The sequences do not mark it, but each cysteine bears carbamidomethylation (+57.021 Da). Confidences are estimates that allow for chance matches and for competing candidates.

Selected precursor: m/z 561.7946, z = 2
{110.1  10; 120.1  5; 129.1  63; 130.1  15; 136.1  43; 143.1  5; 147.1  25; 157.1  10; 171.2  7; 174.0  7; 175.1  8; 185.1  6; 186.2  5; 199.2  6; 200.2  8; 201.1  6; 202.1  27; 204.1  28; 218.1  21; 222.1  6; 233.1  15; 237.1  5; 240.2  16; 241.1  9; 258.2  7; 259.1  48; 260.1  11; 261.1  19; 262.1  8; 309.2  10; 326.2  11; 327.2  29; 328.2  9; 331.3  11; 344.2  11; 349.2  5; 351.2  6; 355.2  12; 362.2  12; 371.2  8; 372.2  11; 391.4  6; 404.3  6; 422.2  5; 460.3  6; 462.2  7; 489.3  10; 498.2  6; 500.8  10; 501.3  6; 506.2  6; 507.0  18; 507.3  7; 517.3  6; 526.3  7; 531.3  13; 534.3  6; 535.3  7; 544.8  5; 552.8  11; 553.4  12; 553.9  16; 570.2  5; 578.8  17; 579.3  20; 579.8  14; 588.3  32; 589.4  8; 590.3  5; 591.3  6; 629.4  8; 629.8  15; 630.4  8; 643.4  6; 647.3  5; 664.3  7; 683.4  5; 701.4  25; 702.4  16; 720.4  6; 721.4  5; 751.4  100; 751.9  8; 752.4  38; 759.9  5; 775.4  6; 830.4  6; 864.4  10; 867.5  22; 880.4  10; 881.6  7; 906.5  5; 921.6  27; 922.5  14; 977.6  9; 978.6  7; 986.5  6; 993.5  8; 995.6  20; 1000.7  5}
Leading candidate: SNGIYGAEIAK (prob. 99%)
Chemical formula: C49H79N13O17 | Precursor mass error: +2.6 ppm | Species: Nitrosopumilus maritimus | Order not shown by the fragments: S1-N2
Annotated peaks: 147.1: y1 | 218.1: y2 | 331.3: y3 | 460.3: y4 | 531.3: y5 | 588.3: y6 | 751.4: y7 | 864.4: y8 | 921.6: y9 | 202.1: b2 | 259.1: b3 | 372.2: b4 | 535.3: b5 | 129.1: y1-H2O | 200.2: y2-H2O | 185.1: b2-NH3 | 355.2: b4-NH3 | 517.3: b5-H2O | 775.4: b8-NH3 | 174.0: a2 | 344.2: a4 | 507.3: a5 | 552.8: parent-H2O 2+ | 136.1: imm. Y | 589.4: y6 iso1 | 922.5: y9 iso1

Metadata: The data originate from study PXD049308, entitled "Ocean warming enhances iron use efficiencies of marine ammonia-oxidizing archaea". Taxon: Nitrosopumilus maritimus SCM1. Conditions of this sample: strain: SCM1; material: whole cells; medium: trace metal clean medium with 1 mM ammonia. The digesting enzyme was trypsin. Mass spectrometer: Orbitrap Fusion. Low-resolution MS/MS; allow 0.5 m/z on fragment masses.